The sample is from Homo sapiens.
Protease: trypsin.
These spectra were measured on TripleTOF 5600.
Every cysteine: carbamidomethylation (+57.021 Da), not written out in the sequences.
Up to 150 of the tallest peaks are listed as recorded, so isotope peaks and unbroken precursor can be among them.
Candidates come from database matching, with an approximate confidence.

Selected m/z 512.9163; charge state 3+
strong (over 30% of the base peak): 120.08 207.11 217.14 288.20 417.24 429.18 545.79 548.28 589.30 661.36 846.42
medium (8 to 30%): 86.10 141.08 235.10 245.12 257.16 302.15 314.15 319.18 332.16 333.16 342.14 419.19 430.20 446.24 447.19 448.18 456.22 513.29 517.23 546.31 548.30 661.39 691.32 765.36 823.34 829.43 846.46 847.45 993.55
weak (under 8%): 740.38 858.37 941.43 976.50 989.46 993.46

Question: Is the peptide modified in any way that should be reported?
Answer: The answer is yes: cyclisation to pyroglutamate on the N-terminus.

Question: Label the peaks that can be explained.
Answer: imm(L/I) 86.10 | imm(F) 120.08 | int. FS-28 207.11 | int. FS 235.10 | y2 288.20 | a3 332.16 | b3-18 342.14 | y3 417.24 | a4 419.19 | b4-18 429.18 | int. FGQI 446.24 | b4 447.19 | y9(2+) 545.79 | y4 548.28 | y10(2+) 589.30 | y5 661.36 | y7-17 829.43 | y7 846.46 | b8-18 858.37 | y8-17 976.50 | b9 989.46

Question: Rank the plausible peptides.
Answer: {"[-17.0265]-QTFSPFGQIMEIR": "confident, 99%"}

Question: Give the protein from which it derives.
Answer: Cytotoxic granule associated RNA binding protein TIA1 (TIA1, P31483), residues 232 to 244; number of other genes with the same peptide: 1.

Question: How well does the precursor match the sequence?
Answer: The m/z calculates to 512.9220, so the error is -11.2 ppm.